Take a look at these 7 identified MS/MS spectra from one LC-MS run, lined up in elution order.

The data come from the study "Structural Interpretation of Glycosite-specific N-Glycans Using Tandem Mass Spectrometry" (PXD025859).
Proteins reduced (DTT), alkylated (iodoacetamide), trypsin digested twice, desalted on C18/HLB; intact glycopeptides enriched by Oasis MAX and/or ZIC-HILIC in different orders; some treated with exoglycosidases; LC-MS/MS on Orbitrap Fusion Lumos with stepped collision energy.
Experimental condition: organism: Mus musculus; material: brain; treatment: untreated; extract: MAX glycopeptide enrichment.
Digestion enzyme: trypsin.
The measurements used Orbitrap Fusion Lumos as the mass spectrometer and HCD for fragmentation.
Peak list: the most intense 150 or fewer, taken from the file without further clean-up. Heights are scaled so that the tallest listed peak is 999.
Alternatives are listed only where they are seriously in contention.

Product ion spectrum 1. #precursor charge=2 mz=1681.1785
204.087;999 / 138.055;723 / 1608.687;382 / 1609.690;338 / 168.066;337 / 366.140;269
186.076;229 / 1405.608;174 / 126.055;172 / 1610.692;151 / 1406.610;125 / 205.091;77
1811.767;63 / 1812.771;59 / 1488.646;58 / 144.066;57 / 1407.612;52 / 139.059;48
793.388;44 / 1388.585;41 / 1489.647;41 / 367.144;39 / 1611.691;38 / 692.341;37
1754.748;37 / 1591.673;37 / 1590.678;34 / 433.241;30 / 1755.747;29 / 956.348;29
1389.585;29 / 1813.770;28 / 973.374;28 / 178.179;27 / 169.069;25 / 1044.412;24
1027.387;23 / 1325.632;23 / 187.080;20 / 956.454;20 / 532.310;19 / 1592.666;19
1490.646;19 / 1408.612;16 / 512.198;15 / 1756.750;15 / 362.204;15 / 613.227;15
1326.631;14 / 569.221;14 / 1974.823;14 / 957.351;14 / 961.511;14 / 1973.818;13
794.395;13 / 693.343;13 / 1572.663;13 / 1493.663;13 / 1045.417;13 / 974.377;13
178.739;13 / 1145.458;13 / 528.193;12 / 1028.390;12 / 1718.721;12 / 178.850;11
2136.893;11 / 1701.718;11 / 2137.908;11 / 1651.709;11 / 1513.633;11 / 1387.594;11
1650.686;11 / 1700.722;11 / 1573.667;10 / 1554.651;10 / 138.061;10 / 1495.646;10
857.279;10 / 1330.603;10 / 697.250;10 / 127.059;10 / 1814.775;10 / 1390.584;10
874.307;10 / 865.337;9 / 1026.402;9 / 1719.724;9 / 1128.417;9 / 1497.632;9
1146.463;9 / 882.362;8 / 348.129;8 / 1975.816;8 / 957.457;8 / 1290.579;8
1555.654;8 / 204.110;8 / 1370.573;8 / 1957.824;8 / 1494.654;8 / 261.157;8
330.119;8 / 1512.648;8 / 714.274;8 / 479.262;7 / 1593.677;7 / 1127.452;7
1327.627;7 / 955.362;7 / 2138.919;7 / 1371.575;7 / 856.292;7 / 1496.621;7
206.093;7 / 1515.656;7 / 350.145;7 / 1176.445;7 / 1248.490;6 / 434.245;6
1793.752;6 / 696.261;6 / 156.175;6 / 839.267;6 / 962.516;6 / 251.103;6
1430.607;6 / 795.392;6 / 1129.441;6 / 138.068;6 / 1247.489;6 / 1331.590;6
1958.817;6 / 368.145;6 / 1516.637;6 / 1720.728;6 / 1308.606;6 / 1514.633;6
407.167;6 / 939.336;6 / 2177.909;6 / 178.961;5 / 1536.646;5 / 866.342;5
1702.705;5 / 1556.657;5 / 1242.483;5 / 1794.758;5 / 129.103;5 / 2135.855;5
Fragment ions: y3 362.204 | y4 433.241 | y5 532.310 | y6 692.341 | y7 793.388 | y8 956.454 | b5 613.227 | b8 973.374 | b9 1044.412 | b10 1145.458 | y1-H2O 129.103 | b7-NH3 857.279 | b8-NH3 956.348 | b9-NH3 1027.387 | HexNAc fragment 138.055 | HexNAc fragment 144.066 | HexNAc-2H2O 168.066 | HexNAc-H2O 186.076 | HexNAc 204.087 | HexHexNAc 366.140 | HexHexNAcFuc 512.198 | Hex2HexNAc 528.193 | Y0 1405.608 | Y1 1608.687 | Y1+Fuc 1754.748 | Y2 1811.767 | Y3 1973.818 | HexNAc fragment isotope 139.059 | HexNAc-2H2O isotope 169.069 | HexNAc-H2O isotope 187.080 | HexNAc isotope 205.091 | HexNAc 2nd isotope 206.093 | HexHexNAc isotope 367.144 | HexHexNAc 2nd isotope 368.145 | y4 isotope 434.245 | y6 isotope 693.343 | y7 isotope 794.395 | y7 2nd isotope 795.392 | b8-NH3 isotope 957.351 | y8 isotope 957.457 | b8 isotope 974.377 | b9-NH3 isotope 1028.390 | b9 isotope 1045.417 | b10 isotope 1146.463 | Y0 isotope 1406.610 | Y0 2nd isotope 1407.612 | Y0 3rd isotope 1408.612 | Y1 isotope 1609.690 | Y1 2nd isotope 1610.692 | Y1 3rd isotope 1611.691 | Y1+Fuc isotope 1755.747 | Y1+Fuc 2nd isotope 1756.750 | Y2 isotope 1812.771 | Y2 2nd isotope 1813.770 | Y2 3rd isotope 1814.775 | Y3 isotope 1974.823 | Y3 2nd isotope 1975.816
Sequence: DYGNYTC(+57.02)VATNK with an N-glycan of about 1956 Da, composition not settled
Probability: 0.90
Other possibilities: none close

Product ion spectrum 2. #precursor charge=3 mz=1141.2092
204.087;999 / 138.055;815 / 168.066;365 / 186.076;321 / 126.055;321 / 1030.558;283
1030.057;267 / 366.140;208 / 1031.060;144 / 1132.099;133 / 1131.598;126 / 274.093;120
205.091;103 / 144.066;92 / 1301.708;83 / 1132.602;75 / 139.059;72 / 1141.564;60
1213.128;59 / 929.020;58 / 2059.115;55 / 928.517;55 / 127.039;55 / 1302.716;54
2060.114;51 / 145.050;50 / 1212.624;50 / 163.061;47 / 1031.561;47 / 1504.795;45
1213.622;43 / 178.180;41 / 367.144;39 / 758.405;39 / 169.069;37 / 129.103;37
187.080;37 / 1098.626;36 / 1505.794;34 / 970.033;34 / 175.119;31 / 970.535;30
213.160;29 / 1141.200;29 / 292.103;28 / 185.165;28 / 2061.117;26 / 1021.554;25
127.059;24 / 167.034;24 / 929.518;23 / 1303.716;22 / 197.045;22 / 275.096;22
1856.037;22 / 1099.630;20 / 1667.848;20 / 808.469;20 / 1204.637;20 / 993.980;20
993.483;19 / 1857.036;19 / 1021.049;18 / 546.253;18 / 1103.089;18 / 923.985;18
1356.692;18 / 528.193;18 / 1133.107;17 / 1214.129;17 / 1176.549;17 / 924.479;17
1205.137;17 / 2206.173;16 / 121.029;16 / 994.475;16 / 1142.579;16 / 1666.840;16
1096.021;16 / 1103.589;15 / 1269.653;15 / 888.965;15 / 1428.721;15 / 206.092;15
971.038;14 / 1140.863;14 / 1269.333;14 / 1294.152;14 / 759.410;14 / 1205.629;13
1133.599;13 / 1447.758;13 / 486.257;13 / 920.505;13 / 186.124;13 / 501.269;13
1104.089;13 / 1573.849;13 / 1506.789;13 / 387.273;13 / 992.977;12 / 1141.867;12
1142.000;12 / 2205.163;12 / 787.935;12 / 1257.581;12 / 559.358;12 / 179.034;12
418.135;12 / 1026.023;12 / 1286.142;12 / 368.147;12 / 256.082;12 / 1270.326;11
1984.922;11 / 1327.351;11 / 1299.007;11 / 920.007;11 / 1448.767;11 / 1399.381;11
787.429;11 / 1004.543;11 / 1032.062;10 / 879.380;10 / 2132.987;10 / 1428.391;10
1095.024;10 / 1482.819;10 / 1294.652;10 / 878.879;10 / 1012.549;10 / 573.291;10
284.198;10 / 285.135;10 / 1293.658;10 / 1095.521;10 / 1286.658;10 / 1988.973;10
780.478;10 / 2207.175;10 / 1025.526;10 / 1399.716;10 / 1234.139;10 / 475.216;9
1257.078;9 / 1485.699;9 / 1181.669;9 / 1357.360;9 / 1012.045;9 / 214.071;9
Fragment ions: y1 175.119 | y3 387.273 | y5 559.358 | y10 1098.626 | b2 213.160 | b5 486.257 | b8 758.405 | a2 185.165 | HexNAc fragment 138.055 | HexNAc fragment 144.066 | HexNAc-2H2O 168.066 | HexNAc-H2O 186.076 | HexNAc 204.087 | HexHexNAc 366.140 | Hex2HexNAc 528.193 | Y0²⁺ 928.517 | Y1²⁺ 1030.057 | Y1+Fuc²⁺ 1103.089 | Y2²⁺ 1131.598 | Y2+Fuc²⁺ 1204.637 | Y3²⁺ 1212.624 | Y0 1856.037 | Y1 2059.115 | Y1+Fuc 2205.163 | prec³⁺ 1141.200 | internal GK 186.124 | internal ALV 284.198 | HexNAc fragment isotope 139.059 | HexNAc-2H2O isotope 169.069 | HexNAc-H2O isotope 187.080 | HexNAc isotope 205.091 | HexNAc 2nd isotope 206.092 | HexHexNAc isotope 367.144 | HexHexNAc 2nd isotope 368.147 | b8 isotope 759.410 | Y0²⁺ isotope 929.020 | Y0²⁺ 2nd isotope 929.518 | Y1²⁺ isotope 1030.558 | Y1²⁺ 2nd isotope 1031.060 | Y1²⁺ 3rd isotope 1031.561 | y10 isotope 1099.630 | Y1+Fuc²⁺ isotope 1103.589 | Y1+Fuc²⁺ 2nd isotope 1104.089 | Y2²⁺ isotope 1132.099 | Y2²⁺ 2nd isotope 1132.602 | Y2²⁺ 3rd isotope 1133.107 | Y2+Fuc²⁺ isotope 1205.137 | Y2+Fuc²⁺ 2nd isotope 1205.629 | Y3²⁺ isotope 1213.128 | Y3²⁺ 2nd isotope 1213.622 | Y3²⁺ 3rd isotope 1214.129 | Y0 isotope 1857.036 | Y1 isotope 2060.114 | Y1 2nd isotope 2061.117 | Y1+Fuc isotope 2206.173 | Y1+Fuc 2nd isotope 2207.175
Sequence: IVASDSGKPSLNQTALVR with an N-glycan of about 1566 Da, composition not settled
Probability: 0.90
Other possibilities: none close

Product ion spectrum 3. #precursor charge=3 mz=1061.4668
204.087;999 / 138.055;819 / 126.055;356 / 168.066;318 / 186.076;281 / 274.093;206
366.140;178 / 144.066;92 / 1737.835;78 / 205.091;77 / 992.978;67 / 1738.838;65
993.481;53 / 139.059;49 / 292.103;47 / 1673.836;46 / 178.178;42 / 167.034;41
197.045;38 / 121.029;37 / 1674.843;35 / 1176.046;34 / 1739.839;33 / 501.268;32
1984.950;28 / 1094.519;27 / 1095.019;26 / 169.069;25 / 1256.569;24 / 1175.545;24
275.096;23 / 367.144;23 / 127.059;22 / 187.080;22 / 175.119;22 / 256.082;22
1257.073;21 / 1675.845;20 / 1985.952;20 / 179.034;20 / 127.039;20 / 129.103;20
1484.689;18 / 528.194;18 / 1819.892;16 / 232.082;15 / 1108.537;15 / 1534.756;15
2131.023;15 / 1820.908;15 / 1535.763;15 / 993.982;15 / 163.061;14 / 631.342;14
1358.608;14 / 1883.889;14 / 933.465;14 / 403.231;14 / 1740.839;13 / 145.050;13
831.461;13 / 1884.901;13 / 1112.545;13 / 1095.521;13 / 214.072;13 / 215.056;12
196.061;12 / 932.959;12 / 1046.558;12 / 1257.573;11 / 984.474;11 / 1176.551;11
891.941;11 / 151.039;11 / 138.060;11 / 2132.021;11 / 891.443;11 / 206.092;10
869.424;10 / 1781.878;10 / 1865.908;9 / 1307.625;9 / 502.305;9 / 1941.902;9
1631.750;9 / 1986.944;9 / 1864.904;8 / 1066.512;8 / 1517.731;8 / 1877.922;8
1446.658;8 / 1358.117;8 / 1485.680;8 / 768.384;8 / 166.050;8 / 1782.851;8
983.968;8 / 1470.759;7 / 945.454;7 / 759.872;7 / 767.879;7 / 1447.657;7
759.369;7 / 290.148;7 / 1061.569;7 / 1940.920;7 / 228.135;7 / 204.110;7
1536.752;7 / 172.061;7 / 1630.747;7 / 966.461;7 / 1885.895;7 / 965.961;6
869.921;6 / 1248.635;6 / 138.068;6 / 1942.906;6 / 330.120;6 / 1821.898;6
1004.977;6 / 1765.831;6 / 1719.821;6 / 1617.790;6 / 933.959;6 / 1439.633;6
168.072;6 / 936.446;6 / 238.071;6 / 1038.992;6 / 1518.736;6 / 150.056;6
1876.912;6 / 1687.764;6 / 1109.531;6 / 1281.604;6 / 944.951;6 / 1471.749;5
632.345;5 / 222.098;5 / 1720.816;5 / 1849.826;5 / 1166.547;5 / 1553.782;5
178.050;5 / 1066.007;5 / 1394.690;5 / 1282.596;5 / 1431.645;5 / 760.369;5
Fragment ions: y1 175.119 | y3 403.231 | y5 631.342 | y7 831.461 | y9 1046.558 | HexNAc fragment 138.055 | HexNAc fragment 144.066 | HexNAc-2H2O 168.066 | HexNAc-H2O 186.076 | HexNAc 204.087 | HexHexNAc 366.140 | Hex2HexNAc 528.194 | Y0 1534.756 | Y1 1737.835 | Y1+Fuc 1883.889 | HexNAc fragment isotope 139.059 | HexNAc-2H2O isotope 169.069 | HexNAc-H2O isotope 187.080 | HexNAc isotope 205.091 | HexNAc 2nd isotope 206.092 | HexHexNAc isotope 367.144 | y5 isotope 632.345 | Y0 isotope 1535.763 | Y1 isotope 1738.838 | Y1 2nd isotope 1739.839 | Y1 3rd isotope 1740.839 | Y1+Fuc isotope 1884.901 | Y1+Fuc 2nd isotope 1885.895
Sequence: VQNM(+15.99)SQSIEVLDR plus an N-glycan near 1648 Da; its composition is open
Probability: 0.90
Other possibilities: none close

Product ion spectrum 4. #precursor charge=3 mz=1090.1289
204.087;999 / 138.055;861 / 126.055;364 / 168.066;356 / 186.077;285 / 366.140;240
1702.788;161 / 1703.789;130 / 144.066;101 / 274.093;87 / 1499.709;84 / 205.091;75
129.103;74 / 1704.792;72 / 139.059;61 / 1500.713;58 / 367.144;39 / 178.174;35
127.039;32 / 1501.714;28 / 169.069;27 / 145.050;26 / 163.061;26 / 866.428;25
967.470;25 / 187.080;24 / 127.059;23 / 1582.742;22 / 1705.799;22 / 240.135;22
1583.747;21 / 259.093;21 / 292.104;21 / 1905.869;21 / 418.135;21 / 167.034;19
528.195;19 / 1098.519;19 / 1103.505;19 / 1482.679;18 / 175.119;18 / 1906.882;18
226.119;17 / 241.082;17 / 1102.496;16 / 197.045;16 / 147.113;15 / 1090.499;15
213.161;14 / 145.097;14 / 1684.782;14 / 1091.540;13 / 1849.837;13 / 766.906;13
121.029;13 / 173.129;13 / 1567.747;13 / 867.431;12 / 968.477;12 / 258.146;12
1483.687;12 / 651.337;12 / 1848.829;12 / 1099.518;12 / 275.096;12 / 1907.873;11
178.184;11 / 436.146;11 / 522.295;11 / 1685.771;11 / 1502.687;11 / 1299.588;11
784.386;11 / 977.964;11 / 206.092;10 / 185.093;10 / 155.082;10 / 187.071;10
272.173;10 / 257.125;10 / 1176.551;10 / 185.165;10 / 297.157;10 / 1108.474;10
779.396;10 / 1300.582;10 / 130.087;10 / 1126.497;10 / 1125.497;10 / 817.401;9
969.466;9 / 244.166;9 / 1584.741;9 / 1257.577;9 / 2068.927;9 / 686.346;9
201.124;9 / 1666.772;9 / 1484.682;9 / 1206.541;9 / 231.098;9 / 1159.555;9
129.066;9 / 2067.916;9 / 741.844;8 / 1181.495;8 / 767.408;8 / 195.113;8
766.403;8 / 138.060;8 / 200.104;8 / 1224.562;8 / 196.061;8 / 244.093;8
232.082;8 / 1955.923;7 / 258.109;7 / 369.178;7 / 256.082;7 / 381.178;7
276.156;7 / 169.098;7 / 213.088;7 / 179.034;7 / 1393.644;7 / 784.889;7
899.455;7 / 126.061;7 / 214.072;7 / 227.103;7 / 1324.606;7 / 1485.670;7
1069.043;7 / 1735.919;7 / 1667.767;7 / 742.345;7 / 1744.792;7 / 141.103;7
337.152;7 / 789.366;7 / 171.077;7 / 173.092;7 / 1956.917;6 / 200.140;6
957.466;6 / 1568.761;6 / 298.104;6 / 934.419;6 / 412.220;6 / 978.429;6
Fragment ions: y1 147.113 | y4 522.295 | y5 651.337 | y7 866.428 | y8 967.470 | y9 1098.519 | y11 1299.588 | y1-H2O 129.103 | y2-H2O 258.146 | a2 173.129 | HexNAc fragment 138.055 | HexNAc fragment 144.066 | HexNAc-2H2O 168.066 | HexNAc-H2O 186.077 | HexNAc 204.087 | HexHexNAc 366.140 | Hex2HexNAc 528.195 | Y0 1499.709 | Y1 1702.788 | Y2 1905.869 | internal IS 201.124 | internal QE 258.109 | HexNAc fragment isotope 139.059 | HexNAc-2H2O isotope 169.069 | HexNAc-H2O isotope 187.080 | HexNAc isotope 205.091 | HexNAc 2nd isotope 206.092 | HexHexNAc isotope 367.144 | y7 isotope 867.431 | y8 isotope 968.477 | y9 isotope 1099.518 | y11 isotope 1300.582 | Y0 isotope 1500.713 | Y0 2nd isotope 1501.714 | Y1 isotope 1703.789 | Y1 2nd isotope 1704.792 | Y1 3rd isotope 1705.799 | Y2 isotope 1906.882 | Y2 2nd isotope 1907.873
Sequence: SISNMTSQEFVEK, glycosylated (about 1769 Da of glycan, composition uncertain)
Probability: 0.90
Other possibilities: none close

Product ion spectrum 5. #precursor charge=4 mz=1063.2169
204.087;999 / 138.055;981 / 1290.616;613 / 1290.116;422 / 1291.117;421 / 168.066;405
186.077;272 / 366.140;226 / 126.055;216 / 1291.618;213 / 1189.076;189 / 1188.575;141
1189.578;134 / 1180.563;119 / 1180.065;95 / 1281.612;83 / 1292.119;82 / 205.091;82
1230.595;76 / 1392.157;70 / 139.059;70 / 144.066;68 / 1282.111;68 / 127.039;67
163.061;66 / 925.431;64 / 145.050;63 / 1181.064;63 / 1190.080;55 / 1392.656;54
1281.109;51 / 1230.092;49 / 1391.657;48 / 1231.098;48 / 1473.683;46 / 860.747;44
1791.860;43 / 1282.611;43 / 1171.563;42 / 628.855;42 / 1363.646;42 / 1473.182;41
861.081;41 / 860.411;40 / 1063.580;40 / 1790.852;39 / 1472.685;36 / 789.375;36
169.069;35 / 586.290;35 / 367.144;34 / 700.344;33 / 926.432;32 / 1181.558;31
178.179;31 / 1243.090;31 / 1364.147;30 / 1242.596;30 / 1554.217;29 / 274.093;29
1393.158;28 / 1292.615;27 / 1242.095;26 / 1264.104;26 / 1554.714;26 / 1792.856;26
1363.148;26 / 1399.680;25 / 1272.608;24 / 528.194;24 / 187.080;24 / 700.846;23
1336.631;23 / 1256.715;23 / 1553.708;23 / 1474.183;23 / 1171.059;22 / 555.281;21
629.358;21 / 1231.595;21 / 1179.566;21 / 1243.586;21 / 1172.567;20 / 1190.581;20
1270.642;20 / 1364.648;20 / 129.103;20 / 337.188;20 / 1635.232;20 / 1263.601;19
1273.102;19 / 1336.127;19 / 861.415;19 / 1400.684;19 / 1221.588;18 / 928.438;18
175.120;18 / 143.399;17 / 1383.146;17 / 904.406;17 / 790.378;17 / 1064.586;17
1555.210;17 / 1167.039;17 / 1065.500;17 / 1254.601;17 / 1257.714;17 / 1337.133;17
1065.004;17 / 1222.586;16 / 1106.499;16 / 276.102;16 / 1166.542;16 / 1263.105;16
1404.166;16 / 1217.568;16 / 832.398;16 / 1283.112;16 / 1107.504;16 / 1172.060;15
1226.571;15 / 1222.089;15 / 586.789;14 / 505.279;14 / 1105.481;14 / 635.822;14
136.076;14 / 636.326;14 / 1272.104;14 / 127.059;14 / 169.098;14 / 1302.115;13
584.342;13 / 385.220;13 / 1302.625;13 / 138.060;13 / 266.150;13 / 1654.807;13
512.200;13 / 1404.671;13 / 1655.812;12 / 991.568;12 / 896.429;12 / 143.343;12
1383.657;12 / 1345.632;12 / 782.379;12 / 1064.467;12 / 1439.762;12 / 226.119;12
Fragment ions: y3 385.220 | y5 586.290 | b4 555.281 | b8 925.431 | b10 1171.563 | b11 1270.642 | b11²⁺ 635.822 | b12 1399.680 | b12²⁺ 700.344 | b15 1790.852 | b18²⁺ 1065.004 | y1-H2O 129.103 | HexNAc fragment 138.055 | HexNAc fragment 144.066 | HexNAc-2H2O 168.066 | HexNAc-H2O 186.077 | HexNAc 204.087 | HexHexNAc 366.140 | HexHexNAcFuc 512.200 | Hex2HexNAc 528.194 | Y1³⁺ 860.411 | Y1²⁺ 1290.116 | Y1+Fuc²⁺ 1363.148 | Y2²⁺ 1391.657 | Y3²⁺ 1472.685 | Y4²⁺ 1553.708 | imm. Y 136.076 | HexNAc fragment isotope 139.059 | HexNAc-2H2O isotope 169.069 | HexNAc-H2O isotope 187.080 | HexNAc isotope 205.091 | HexHexNAc isotope 367.144 | b11²⁺ isotope 636.326 | b12²⁺ isotope 700.846 | Y1³⁺ isotope 860.747 | Y1³⁺ 2nd isotope 861.081 | Y1³⁺ 3rd isotope 861.415 | b8 isotope 926.432 | b18²⁺ isotope 1065.500 | b10 isotope 1172.567 | Y1²⁺ isotope 1290.616 | Y1²⁺ 2nd isotope 1291.117 | Y1²⁺ 3rd isotope 1291.618 | Y1+Fuc²⁺ isotope 1363.646 | Y1+Fuc²⁺ 2nd isotope 1364.147 | Y1+Fuc²⁺ 3rd isotope 1364.648 | Y2²⁺ isotope 1392.157 | Y2²⁺ 2nd isotope 1392.656 | Y2²⁺ 3rd isotope 1393.158 | b12 isotope 1400.684 | Y3²⁺ isotope 1473.182 | Y3²⁺ 2nd isotope 1473.683 | Y3²⁺ 3rd isotope 1474.183 | Y4²⁺ isotope 1554.217 | Y4²⁺ 2nd isotope 1554.714 | Y4²⁺ 3rd isotope 1555.210 | b15 isotope 1791.860 | b15 2nd isotope 1792.856
Sequence: HNFRPGTDFVVEYIDSNHTK with an N-glycan of about 1874 Da, composition not settled
Probability: 0.90
Other possibilities: none close

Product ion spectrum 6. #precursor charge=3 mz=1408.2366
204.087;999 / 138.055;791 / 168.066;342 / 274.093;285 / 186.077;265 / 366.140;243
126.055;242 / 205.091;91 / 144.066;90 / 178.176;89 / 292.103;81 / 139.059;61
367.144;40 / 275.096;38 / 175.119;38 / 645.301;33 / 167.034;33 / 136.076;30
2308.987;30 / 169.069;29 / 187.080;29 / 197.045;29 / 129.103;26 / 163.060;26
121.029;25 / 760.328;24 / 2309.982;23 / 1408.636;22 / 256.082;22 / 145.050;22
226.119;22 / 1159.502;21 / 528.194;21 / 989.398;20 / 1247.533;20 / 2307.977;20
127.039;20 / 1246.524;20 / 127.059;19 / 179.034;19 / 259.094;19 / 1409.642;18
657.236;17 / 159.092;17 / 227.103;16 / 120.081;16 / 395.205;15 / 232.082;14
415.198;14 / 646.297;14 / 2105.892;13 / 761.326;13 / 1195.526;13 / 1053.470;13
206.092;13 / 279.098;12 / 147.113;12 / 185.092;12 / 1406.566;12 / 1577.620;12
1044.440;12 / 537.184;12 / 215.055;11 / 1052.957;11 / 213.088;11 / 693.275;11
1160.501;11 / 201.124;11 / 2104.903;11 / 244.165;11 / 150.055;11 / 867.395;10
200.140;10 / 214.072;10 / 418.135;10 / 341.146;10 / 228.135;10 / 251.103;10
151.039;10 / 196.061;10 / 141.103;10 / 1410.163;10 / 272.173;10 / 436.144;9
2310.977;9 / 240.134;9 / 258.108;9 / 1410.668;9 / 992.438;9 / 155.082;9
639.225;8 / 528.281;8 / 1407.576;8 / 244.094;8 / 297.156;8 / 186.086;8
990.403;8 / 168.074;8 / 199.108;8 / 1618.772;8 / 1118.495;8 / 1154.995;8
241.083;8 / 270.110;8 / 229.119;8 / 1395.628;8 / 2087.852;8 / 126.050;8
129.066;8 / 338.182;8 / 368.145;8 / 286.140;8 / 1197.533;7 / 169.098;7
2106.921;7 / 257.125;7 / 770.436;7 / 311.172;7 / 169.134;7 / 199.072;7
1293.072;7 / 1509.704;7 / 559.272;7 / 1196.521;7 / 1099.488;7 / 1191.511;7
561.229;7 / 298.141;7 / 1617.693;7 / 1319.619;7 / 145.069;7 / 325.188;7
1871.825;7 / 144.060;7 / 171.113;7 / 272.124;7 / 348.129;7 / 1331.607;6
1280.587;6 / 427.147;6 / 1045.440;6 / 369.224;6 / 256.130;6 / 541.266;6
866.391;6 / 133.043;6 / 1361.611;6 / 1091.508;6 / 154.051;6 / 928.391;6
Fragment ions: y1 175.119 | y3 395.205 | y5 645.301 | y6 760.328 | y8 989.398 | y10 1159.502 | y11 1246.524 | y12 1406.566 | y14 1577.620 | b3 415.198 | a2 201.124 | HexNAc fragment 138.055 | HexNAc fragment 144.066 | HexNAc-2H2O 168.066 | HexNAc-H2O 186.077 | HexNAc 204.087 | HexHexNAc 366.140 | Hex2HexNAc 528.194 | Y0²⁺ 1052.957 | Y0 2104.903 | Y1 2307.977 | internal LG 171.113 | internal LN-CO 200.140 | internal LN 228.135 | internal SY 251.103 | imm. C(cam) 133.043 | imm. Y 136.076 | imm. W 159.092 | HexNAc fragment isotope 139.059 | HexNAc fragment isotope 145.069 | HexNAc-2H2O isotope 169.069 | HexNAc-H2O isotope 187.080 | HexNAc isotope 205.091 | HexNAc 2nd isotope 206.092 | HexHexNAc isotope 367.144 | HexHexNAc 2nd isotope 368.145 | y6 isotope 761.326 | y8 isotope 990.403 | y10 isotope 1160.501 | y11 isotope 1247.533 | y12 isotope 1407.576 | Y0 isotope 2105.892 | Y1 isotope 2308.987 | Y1 2nd isotope 2309.982 | Y1 3rd isotope 2310.977
Sequence: LDWLGNC(+57.02)SGLNDDSYGYR with an N-glycan of about 2118 Da, composition not settled
Probability: 0.90
Other possibilities: none close

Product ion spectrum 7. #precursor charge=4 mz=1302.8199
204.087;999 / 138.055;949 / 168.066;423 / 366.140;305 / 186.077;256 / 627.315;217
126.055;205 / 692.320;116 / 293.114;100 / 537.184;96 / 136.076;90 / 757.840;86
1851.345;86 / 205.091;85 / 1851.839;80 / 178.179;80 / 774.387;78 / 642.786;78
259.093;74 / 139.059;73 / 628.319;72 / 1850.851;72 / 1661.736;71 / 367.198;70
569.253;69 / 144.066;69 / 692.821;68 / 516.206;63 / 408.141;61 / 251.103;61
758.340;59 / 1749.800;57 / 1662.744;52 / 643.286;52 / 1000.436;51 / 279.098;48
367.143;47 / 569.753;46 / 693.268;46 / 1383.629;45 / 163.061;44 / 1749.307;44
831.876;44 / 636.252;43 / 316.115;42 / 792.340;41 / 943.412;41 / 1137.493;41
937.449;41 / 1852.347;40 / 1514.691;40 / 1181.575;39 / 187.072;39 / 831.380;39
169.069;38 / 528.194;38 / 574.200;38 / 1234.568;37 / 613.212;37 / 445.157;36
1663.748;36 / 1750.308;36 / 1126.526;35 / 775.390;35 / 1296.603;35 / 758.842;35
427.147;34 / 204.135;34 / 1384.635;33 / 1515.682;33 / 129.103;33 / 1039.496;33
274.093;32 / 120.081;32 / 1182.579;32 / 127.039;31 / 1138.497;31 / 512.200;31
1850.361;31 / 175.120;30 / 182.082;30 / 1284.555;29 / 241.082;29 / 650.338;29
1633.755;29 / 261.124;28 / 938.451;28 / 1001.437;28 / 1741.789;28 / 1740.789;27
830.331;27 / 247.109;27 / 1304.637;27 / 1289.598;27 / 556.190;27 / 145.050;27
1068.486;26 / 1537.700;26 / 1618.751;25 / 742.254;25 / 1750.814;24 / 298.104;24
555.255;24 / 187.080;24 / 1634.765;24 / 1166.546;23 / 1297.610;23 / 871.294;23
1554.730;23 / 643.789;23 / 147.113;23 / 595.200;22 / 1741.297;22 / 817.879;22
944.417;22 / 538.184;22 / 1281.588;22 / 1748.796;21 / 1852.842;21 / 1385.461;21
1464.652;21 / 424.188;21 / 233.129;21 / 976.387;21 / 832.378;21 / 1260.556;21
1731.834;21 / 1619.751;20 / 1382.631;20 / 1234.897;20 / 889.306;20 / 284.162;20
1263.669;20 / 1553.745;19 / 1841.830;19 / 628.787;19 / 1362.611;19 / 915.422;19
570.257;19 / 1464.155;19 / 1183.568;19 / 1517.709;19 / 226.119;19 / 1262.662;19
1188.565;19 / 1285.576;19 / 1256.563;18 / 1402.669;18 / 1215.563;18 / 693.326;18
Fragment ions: y1 147.113 | y2 204.135 | y3 367.198 | y5 627.315 | y6 774.387 | y7 937.449 | y8 1068.486 | y9 1181.575 | y10 1296.603 | y13 1553.745 | b4 516.206 | b7 830.331 | b8 943.412 | b9 1000.436 | b10 1137.493 | b10²⁺ 569.253 | b11 1284.555 | b11²⁺ 642.786 | b12 1383.629 | b12²⁺ 692.320 | b13 1514.691 | b13²⁺ 757.840 | b14 1661.736 | b14²⁺ 831.380 | b16²⁺ 915.422 | y1-H2O 129.103 | a11 1256.563 | a14 1633.755 | HexNAc fragment 138.055 | HexNAc fragment 144.066 | HexNAc-2H2O 168.066 | HexNAc-H2O 186.077 | HexNAc 204.087 | HexHexNAc 366.140 | HexHexNAcFuc 512.200 | Hex2HexNAc 528.194 | Y0²⁺ 1748.796 | Y1²⁺ 1850.361 | internal DA 187.072 | internal PY-CO 233.129 | internal PY 261.124 | internal EDA-H2O 298.104 | internal EDA 316.115 | internal PYY 424.188 | internal EDAE 445.157 | imm. F 120.081 | imm. Y 136.076 | HexNAc fragment isotope 139.059 | HexNAc-2H2O isotope 169.069 | HexNAc-H2O isotope 187.080 | HexNAc isotope 205.091 | HexHexNAc isotope 367.143 | b10²⁺ isotope 569.753 | b10²⁺ 2nd isotope 570.257 | y5 isotope 628.319 | b11²⁺ isotope 643.286 | b11²⁺ 2nd isotope 643.789 | b12²⁺ isotope 692.821 | b12²⁺ 2nd isotope 693.326 | b13²⁺ isotope 758.340 | b13²⁺ 2nd isotope 758.842 | y6 isotope 775.390 | b14²⁺ isotope 831.876 | b14²⁺ 2nd isotope 832.378 | y7 isotope 938.451 | b8 isotope 944.417 | b9 isotope 1001.437 | b10 isotope 1138.497 | y9 isotope 1182.579 | y10 isotope 1297.610 | b12 isotope 1384.635 | b13 isotope 1515.682 | a14 isotope 1634.765 | b14 isotope 1662.744 | b14 2nd isotope 1663.748 | Y0²⁺ isotope 1749.307 | Y0²⁺ 2nd isotope 1749.800 | Y0²⁺ 3rd isotope 1750.308 | Y1²⁺ isotope 1850.851 | Y1²⁺ 2nd isotope 1851.345 | Y1²⁺ 3rd isotope 1851.839
Sequence: RDEDAENLGHFVMFPANGSIDLMYFPYYGK carrying about 1712 Da of N-glycan of unsettled composition
Probability: 0.90
Other possibilities: none close